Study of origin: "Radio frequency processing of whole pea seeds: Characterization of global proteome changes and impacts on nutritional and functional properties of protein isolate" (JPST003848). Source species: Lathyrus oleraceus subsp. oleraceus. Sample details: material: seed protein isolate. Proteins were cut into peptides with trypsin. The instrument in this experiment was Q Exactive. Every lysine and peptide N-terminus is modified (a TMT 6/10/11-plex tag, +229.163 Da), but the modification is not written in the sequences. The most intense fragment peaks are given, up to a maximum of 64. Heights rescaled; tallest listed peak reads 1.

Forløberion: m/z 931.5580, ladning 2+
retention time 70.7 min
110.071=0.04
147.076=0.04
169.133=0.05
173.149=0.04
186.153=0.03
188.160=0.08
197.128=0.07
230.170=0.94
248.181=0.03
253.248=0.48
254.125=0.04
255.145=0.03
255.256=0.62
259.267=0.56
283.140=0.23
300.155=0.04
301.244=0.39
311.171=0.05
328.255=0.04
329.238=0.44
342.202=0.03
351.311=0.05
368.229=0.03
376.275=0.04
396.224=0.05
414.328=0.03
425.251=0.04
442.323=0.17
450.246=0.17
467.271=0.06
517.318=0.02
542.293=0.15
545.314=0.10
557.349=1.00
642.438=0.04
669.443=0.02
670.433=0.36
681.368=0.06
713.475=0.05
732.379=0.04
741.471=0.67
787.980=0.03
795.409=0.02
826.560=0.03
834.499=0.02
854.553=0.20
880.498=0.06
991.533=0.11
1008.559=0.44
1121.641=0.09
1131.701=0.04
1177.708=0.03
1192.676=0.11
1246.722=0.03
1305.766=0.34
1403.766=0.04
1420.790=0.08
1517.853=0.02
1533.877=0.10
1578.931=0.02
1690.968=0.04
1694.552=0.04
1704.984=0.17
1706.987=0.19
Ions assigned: 147.076 y1, 542.293 y5, 1008.559 y9, 1121.641 y10, 1192.676 y11, 1305.766 y12, 1420.790 y13, 1533.877 y14, 329.238 b1, 442.323 b2, 557.349 b3, 670.433 b4, 741.471 b5, 854.553 b6, 681.368 y6-NH3, 795.409 y7-NH3, 991.533 y9-NH3, 1403.766 y13-NH3, 301.244 a1, 414.328 a2, 642.438 a4, 713.475 a5, 826.560 a6, 169.133 internal PV-CO, 197.128 internal PV, 283.140 internal PGQ, 300.155 internal DLA, 311.171 internal PVN, 342.202 internal LDL, 396.224 internal PGQL, 467.271 internal PVNR, 230.170 tag ion
Peptide call: VLDLAIPVNRPGQLQ
Reliability: 50%
Other possibilities: VLDLAIPVNRPGQIQ (confidence 50%)